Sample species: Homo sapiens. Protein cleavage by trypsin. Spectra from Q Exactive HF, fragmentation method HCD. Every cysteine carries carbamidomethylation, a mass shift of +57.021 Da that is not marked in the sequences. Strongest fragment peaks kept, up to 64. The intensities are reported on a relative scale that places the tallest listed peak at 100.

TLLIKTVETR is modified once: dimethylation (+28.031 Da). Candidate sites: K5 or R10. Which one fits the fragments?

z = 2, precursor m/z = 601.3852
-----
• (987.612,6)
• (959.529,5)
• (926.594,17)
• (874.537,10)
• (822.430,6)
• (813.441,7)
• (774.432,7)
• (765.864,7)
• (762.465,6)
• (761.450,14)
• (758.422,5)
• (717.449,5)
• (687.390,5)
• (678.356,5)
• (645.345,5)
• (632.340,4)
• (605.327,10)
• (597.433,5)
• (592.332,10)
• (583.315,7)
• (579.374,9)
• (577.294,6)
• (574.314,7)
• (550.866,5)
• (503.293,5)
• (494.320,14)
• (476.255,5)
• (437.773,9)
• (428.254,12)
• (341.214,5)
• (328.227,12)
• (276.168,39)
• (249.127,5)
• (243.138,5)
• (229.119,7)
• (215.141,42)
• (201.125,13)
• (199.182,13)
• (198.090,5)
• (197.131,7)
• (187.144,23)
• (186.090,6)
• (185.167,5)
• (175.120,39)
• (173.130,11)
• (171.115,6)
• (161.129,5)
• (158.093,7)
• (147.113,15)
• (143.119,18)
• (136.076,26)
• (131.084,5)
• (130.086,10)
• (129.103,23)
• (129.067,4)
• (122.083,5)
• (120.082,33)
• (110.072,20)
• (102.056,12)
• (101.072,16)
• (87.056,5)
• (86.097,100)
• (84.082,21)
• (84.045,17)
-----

y(1) at 175.120, y(2) at 276.168 and b(8) at 926.594: consistent with K5, not with R10. The peptide is TLLIK[Dimethyl]TVETR; the site is K5.

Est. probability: 90%
Marked peaks: 84.045 -> Imm-E-H2O | 86.097 -> Imm-L/I | 102.056 -> Imm-E | 158.093 -> y(1)-NH3 | 173.130 -> internal TV-CO | 175.120 -> y(1) | 187.144 -> a(2) | 197.131 -> b(2)-H2O | 201.125 -> internal TV | 215.141 -> b(2) | 229.119 -> internal VE | 276.168 -> y(2) | 328.227 -> b(3) | 437.773 -> y(7)^2 | 494.320 -> y(8)^2 | 550.866 -> y(9)^2 | 597.433 -> b(5) | 605.327 -> y(5) | 761.450 -> y(6) | 874.537 -> y(7) | 926.594 -> b(8) | 987.612 -> y(8)